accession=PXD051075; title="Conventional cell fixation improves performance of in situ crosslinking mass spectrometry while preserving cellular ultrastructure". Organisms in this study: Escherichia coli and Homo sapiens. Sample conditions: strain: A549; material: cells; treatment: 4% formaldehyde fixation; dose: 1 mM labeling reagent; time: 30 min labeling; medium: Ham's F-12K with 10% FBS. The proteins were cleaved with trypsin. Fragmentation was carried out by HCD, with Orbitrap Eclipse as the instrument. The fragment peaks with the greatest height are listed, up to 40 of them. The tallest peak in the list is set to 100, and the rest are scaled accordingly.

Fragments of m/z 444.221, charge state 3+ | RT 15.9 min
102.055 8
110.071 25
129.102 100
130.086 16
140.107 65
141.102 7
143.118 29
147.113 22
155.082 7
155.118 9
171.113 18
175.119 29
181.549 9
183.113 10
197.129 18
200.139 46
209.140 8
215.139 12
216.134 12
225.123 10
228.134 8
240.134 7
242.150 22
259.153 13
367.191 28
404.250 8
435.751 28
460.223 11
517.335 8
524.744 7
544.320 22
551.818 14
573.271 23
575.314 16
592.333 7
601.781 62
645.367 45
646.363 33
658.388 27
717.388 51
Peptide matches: {"KGPEADSEWRR": 0.99}
Modified residues: none; Theoretical neutral mass: 1329.6426 Da; Protein match: Eukaryotic translation initiation factor 3 subunit A (EIF3A, Q14152); Organism: Homo sapiens; Order taken from the database: A5-D6, S7-E8, W9-R10
Peak identities:
ion	m/z
y1+	175.119
y3++	259.153
y5++	367.191
y7++	460.223
y8++	524.744
y9++	573.271
y10++	601.781
imm. E	102.055